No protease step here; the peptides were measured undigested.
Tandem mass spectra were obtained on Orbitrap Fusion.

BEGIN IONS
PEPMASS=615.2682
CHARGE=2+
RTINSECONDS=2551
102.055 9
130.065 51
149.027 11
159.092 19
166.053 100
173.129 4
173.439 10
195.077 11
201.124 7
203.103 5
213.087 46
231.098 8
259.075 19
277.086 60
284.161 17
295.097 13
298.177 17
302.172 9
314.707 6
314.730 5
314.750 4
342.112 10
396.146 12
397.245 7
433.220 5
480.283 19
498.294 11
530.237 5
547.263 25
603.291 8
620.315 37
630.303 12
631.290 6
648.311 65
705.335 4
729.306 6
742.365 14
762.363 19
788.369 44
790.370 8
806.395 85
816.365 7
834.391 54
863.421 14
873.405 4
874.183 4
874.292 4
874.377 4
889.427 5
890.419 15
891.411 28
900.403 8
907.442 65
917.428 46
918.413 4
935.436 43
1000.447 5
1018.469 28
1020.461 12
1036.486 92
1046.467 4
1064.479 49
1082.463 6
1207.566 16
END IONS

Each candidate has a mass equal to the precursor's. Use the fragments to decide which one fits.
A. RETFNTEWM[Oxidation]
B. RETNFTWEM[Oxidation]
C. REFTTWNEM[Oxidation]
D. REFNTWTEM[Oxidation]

Candidate D: REFNTWTEM[Oxidation]. Matched b and y ions: 3 for A, 6 for B, 5 for C and 9 for D.

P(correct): 99%
Labelled peaks: y1 = 166.053, y2 = 295.097, y3 = 396.146, b3 = 433.220, b4 = 547.263, b5 = 648.311, b6 = 834.391, b7 = 935.436, b8 = 1064.479, y2-64 = 231.098, y2-18 = 277.086, b4-17 = 530.237, b5-18 = 630.303, b5-17 = 631.290, b7-18 = 917.428, b7-17 = 918.413, b8-18 = 1046.467, a5 = 620.315, a6 = 806.395, a7 = 907.442, a8 = 1036.486, E immonium = 102.055, W immonium = 159.092